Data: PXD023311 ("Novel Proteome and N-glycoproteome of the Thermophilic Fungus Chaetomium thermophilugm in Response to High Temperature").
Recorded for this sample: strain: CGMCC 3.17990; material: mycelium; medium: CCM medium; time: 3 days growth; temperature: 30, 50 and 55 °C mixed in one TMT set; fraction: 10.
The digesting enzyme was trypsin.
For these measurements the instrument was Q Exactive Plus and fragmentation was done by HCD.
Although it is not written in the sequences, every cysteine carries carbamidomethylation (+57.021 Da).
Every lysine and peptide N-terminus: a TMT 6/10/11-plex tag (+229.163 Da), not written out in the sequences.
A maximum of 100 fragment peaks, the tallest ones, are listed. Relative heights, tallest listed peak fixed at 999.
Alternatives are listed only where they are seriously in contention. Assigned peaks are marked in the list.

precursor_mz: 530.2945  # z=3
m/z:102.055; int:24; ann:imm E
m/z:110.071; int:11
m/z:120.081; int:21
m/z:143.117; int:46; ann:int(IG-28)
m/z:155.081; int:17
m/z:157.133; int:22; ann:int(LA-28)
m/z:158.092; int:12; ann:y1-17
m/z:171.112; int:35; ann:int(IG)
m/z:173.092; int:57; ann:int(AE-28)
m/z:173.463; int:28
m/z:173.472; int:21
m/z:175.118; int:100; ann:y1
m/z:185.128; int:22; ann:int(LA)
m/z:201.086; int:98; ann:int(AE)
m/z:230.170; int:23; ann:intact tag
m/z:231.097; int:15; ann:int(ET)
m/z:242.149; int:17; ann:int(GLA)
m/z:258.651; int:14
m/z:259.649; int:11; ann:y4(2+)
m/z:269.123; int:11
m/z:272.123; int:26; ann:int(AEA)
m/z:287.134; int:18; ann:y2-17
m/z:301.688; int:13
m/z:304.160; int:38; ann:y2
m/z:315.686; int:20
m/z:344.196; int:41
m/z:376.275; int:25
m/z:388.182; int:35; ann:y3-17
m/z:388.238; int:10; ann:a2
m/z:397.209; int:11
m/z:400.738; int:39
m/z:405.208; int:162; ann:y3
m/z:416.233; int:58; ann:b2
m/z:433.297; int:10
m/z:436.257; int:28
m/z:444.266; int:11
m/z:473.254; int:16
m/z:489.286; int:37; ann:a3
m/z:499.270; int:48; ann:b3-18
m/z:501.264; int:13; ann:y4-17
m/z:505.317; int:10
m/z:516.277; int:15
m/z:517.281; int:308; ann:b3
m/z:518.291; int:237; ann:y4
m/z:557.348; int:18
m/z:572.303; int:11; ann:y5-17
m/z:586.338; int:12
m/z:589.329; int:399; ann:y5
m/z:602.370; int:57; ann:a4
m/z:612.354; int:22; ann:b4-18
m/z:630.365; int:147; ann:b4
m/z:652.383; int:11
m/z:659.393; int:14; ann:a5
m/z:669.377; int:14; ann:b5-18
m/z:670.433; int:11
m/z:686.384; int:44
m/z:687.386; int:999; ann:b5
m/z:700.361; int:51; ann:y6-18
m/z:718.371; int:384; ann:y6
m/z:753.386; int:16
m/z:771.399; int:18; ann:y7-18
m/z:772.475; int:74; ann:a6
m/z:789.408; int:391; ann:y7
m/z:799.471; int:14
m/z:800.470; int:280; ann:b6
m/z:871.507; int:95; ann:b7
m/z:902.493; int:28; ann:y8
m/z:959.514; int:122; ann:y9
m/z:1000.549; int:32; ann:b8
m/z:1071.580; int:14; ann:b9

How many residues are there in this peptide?
Length: 13 residues.

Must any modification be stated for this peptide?
No, there is none to report.

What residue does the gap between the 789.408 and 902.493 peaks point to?
A difference of 113.085 is observed; it matches leucine or isoleucine (L/I), residue mass 113.084.

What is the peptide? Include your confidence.
* GETIGLAEALTER | 99%

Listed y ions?
y1, y2, y3, y4, y5, y6, y7, y8 and y9.